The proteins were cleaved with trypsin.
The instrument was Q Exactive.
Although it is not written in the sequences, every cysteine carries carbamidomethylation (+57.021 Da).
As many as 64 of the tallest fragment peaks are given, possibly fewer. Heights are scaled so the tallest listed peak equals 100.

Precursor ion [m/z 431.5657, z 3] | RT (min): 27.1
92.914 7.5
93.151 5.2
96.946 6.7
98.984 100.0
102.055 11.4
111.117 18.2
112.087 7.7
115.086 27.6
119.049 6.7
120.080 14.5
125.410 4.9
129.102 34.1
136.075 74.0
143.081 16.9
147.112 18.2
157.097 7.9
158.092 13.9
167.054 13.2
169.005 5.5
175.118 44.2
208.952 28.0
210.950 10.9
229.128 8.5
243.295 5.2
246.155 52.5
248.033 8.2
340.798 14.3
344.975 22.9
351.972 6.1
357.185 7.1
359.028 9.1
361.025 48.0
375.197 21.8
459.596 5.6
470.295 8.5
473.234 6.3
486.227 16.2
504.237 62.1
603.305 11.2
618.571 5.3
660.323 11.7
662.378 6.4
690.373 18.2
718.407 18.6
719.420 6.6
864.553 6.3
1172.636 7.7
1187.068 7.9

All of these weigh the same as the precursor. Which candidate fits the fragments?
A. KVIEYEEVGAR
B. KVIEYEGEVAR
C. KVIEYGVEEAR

KVIEYGVEEAR, labeled C.

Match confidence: 99%
Fragment annotation:
| m/z | ion |
|---|---|
| 102.055 | imm. E |
| 112.087 | imm. R-NH3 |
| 136.075 | imm. Y |
| 158.092 | y1-NH3 |
| 175.118 | y1 |
| 229.128 | y2-NH3 |
| 246.155 | y2 |
| 357.185 | y3-H2O |
| 375.197 | y3 |
| 470.295 | b4 |
| 486.227 | y4-H2O |
| 504.237 | y4 |
| 603.305 | y5 |
| 660.323 | y6 |
| 690.373 | b6 |